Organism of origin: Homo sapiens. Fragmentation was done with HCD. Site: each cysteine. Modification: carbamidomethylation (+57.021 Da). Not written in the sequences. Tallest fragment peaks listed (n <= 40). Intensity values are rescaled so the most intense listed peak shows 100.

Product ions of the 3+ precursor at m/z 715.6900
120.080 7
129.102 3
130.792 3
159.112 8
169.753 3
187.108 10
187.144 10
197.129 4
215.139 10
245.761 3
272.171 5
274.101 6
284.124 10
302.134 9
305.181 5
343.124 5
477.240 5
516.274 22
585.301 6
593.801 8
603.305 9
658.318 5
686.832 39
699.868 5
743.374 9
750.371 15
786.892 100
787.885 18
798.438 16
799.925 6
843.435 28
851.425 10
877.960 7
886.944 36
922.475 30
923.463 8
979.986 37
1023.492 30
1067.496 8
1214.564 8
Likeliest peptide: VSDASISLGESVSDMAPARPR (prob. 0.99)
Mods: none | Elemental formula: C88H149N27O33S | Calculated monoisotopic mass: 2144.0532 Da | Mass error: -2.3 ppm | Share of listed intensity explained: 68% | Backbone bonds with an ion: 12 of 20 | From protein: Gamma-tubulin complex component 6 (TUBGCP6, Q96RT7) | Location: 1164-1184 | Precursor neutral mass: 2144.048 Da
What each peak is: 272.171 (y2); 798.438 (y7); 593.801 (y11++); 658.318 (y12++); 686.832 (y13++); 743.374 (y14++); 786.892 (y15++); 843.435 (y16++); 886.944 (y17++); 922.475 (y18++); 979.986 (y19++); 1023.492 (y20++); 187.108 (b2); 302.134 (b3); 284.124 (b3-H2O); 159.112 (a2); 274.101 (int SDA)